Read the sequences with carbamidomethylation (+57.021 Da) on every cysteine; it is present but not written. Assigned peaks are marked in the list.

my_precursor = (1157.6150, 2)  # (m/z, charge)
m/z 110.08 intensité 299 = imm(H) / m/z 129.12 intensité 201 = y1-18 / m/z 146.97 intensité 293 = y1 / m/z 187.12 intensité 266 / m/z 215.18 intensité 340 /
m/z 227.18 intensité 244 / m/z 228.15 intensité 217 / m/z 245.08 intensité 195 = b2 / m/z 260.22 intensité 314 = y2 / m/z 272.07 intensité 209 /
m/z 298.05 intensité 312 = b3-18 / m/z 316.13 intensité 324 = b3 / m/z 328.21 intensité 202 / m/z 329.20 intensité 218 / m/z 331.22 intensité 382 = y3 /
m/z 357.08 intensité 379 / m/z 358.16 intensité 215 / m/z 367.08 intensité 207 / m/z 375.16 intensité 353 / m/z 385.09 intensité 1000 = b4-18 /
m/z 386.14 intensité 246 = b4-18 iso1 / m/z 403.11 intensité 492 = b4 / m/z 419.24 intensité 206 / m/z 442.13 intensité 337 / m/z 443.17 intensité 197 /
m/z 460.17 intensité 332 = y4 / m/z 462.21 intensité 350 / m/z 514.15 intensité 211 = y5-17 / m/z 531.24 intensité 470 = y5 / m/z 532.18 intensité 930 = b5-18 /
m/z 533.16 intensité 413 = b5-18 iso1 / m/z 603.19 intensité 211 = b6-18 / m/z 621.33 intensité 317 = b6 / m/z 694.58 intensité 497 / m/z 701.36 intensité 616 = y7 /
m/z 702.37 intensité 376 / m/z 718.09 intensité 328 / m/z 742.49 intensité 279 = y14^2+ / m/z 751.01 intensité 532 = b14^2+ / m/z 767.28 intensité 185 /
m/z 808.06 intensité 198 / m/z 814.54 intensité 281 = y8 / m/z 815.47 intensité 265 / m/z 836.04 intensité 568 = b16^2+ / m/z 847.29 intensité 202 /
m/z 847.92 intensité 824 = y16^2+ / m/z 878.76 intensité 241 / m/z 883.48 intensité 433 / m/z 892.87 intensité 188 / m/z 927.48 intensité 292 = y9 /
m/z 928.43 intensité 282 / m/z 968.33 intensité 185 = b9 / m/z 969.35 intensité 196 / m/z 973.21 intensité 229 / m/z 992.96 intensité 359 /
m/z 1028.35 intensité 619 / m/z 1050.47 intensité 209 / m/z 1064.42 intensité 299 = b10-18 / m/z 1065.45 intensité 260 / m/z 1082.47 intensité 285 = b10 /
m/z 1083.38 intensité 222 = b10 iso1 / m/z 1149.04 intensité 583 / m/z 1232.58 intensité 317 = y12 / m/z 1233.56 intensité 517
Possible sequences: {"(ac)-DSASFAPLHNPAHLIGIAEALK": "60%"}
Observed mass: 2313.215 Da

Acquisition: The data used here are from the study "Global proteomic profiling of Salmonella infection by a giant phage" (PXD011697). Material from Salmonella phage SPN3US was analysed. Sample conditions: material: cells; medium: M9CA medium with glucose. The digesting enzyme was trypsin. These spectra were measured on Orbitrap Fusion Lumos. Expect fragment mass errors of up to 0.5 m/z.